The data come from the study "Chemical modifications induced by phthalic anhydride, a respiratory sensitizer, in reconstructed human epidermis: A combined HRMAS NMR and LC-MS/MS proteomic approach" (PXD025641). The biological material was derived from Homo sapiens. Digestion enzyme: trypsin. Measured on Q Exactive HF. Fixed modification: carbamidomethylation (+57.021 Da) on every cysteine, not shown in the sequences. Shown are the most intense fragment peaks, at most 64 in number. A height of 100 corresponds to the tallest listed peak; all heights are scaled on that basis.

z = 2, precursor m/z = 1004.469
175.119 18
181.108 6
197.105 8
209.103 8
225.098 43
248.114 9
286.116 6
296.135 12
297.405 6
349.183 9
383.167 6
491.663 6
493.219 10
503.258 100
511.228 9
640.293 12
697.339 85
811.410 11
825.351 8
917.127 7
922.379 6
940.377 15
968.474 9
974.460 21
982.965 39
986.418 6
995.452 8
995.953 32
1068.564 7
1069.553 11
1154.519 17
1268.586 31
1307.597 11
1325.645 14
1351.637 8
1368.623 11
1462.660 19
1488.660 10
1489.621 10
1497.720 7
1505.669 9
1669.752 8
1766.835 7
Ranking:
* HSASQEGQDTIR[+0.9840]GHPGSSR - very likely, 90%
Molecular formula: C79H126N30O32; Calculated monoisotopic mass: 2006.9154 Da; Matched intensity: 62%; Backbone bonds with an ion: 12 of 18; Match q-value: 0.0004; Protein's organism: Homo sapiens; Order taken from the database: H1-S2, E6-Q8, T10-I11, P15-G16
Assignments: 175.119 -> y1, 197.105 -> a2, 225.098 -> b2, 296.135 -> b3, 349.183 -> y3, 383.167 -> b4, 493.219 -> b5-H2O, 503.258 -> y5, 511.228 -> b5, 697.339 -> y7, 825.351 -> b8, 940.377 -> b9, 995.452 -> precursor-H2O++, 995.953 -> precursor-NH3++, 1068.564 -> y10, 1154.519 -> b11, 1351.637 -> y13-NH3, 1368.623 -> b13, 1488.660 -> b14-NH3, 1497.720 -> y14, 1505.669 -> b14